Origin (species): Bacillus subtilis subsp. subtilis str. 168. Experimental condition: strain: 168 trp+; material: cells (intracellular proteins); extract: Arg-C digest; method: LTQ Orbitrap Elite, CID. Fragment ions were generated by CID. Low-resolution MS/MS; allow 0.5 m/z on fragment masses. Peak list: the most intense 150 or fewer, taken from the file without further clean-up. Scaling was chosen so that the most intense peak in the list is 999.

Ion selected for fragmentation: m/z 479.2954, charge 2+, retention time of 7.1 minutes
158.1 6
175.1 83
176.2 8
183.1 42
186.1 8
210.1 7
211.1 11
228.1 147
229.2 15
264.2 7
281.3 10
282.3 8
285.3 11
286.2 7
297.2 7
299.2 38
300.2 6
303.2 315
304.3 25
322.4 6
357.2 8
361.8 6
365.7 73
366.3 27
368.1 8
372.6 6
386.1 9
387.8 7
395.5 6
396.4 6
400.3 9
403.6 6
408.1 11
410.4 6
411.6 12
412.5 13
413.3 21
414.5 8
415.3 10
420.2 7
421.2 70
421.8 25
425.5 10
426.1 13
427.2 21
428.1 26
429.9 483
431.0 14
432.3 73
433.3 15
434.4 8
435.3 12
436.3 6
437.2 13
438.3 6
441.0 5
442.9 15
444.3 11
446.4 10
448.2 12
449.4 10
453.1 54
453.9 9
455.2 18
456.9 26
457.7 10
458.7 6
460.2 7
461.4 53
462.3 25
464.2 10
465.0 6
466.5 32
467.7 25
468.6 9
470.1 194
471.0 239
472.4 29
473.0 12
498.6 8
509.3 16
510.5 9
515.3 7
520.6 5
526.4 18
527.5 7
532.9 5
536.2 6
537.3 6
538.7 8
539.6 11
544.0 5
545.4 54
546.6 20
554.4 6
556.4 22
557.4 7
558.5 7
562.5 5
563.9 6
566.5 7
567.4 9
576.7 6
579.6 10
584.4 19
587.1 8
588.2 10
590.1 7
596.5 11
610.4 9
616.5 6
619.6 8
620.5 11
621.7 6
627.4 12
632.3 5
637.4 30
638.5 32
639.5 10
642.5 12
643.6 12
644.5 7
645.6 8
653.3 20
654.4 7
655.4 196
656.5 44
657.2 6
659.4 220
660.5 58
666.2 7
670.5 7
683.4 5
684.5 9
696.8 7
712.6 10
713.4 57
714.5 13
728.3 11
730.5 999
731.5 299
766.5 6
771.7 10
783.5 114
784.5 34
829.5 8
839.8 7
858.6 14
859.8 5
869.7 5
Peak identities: 175.1 is y(1)+; 228.1 is b(2)+; 299.2 is b(3)+; 303.2 is y(2)+; 413.3 is b(4)+; 429.9 is y(7)++; 432.3 is y(3)+; 433.3 is y(3)+ M+1; 470.1 is p-H2O++; 545.4 is y(4)+; 637.4 is b(6)-H2O+; 638.5 is b(6)-NH3+; 639.5 is b(6)-NH3+ M+1; 655.4 is b(6)+; 656.5 is b(6)+ M+1; 659.4 is y(5)+; 660.5 is y(5)+ M+1; 713.4 is y(6)-NH3+; 714.5 is y(6)-NH3+ M+1; 730.5 is y(6)+; 731.5 is y(6)+ M+1; 783.5 is b(7)+; 784.5 is b(7)+ M+1
Top candidate: VKANLEKR, 0.99
PTMs: none; Molecular formula: C41H76N14O12; Monoisotopic mass: 956.5767 Da; Intensity explained: 66%; Backbone bonds with an ion: 7 of 7; Protein: Transcription termination/antitermination protein NusG (nusG, Q06795); Protein's organism: Bacillus subtilis; Residues the ladder does not order: none